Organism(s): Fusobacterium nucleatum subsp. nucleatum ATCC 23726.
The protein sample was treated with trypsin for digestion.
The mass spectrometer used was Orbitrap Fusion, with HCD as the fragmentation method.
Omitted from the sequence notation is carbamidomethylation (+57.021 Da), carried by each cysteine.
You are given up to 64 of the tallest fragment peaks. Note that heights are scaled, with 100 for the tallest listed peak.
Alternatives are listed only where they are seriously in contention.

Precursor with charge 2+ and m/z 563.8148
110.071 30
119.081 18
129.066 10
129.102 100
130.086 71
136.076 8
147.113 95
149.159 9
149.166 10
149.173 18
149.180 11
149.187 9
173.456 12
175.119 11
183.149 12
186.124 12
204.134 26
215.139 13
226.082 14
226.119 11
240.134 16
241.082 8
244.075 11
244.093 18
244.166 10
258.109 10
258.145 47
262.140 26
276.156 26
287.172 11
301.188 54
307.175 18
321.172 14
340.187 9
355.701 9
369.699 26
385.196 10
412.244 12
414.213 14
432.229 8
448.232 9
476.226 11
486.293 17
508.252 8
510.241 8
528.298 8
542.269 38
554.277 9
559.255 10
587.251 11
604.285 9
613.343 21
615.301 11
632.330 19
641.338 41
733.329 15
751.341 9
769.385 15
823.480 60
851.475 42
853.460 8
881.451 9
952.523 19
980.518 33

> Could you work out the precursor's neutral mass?
(m/z − 1.00728) × 2 = 1125.615 Da.

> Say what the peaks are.
- 147.113: y1
- 276.156: y2
- 486.293: y4
- 528.298: y9 2+
- 129.066: b2
- 258.109: b3
- 542.269: b5
- 641.338: b6
- 321.172: b6 2+
- 369.699: b7 2+
- 851.475: b8
- 980.518: b9
- 129.102: y1-H2O
- 130.086: y1-NH3
- 258.145: y2-H2O
- 613.343: a6
- 823.480: a8
- 952.523: a9
- 340.187: internal PIE
- 414.213: internal EQR

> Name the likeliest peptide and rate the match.
AGEQRVPIEK (almost certain)

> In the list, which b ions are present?
b2, b3, b5, b6, b7, b8 and b9.

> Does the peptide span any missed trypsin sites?
After R5; 1 in total.

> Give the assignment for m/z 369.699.
The annotation at m/z 369.699 is b7 2+, which stands for the first 7 residues (AGEQRVP), charge 2+.